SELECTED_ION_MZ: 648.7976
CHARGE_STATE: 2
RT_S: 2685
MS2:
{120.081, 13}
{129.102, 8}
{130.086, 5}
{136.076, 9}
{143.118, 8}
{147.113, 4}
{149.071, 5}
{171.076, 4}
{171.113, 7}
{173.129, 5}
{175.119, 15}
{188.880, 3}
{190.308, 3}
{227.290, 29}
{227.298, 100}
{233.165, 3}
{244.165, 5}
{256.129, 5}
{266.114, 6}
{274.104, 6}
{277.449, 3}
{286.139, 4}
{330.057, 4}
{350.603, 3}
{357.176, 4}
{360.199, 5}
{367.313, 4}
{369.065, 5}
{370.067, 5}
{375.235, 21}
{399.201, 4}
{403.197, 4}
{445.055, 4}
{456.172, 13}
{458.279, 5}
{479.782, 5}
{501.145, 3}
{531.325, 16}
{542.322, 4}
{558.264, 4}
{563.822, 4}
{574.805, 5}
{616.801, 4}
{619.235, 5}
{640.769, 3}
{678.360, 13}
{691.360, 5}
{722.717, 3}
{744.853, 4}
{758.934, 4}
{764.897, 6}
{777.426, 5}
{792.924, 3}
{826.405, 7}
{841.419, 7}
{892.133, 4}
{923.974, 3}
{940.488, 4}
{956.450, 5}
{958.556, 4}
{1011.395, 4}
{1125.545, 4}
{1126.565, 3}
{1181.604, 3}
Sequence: [Gln->pyro-Glu]-QATGDYM[Oxidation]GVSLR
Posterior probability: 99%
Modified residues: cyclisation to pyroglutamate on the N-terminus and oxidation on M7
Chemical formula: C54H85N15O20S
Monoisotopic mass: 1295.5816 Da
Precursor mass error: -0.7 ppm
Bonds covered: 6 of 11
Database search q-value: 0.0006
Organism: Homo sapiens
Precursor neutral mass: 1295.581 Da
Order not shown by the fragments: Q1-G4, G8-V9, S10-L11
Peak identities: 136.076 [Imm-Y], 175.119 [y1], 256.129 [a3], 266.114 [b3-H2O], 274.104 [internal TGD], 375.235 [y3], 456.172 [b5], 531.325 [y5], 616.801 [p-CH4SO++], 619.235 [b6], 678.360 [y6], 777.426 [y7-CH4SO], 841.419 [y7], 956.450 [y8]

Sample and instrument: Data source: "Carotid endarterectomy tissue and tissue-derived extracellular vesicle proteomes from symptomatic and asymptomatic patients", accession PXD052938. The sample was obtained from Homo sapiens. Protease: trypsin. For these measurements the instrument was Orbitrap Exploris 480 and fragmentation was done by HCD.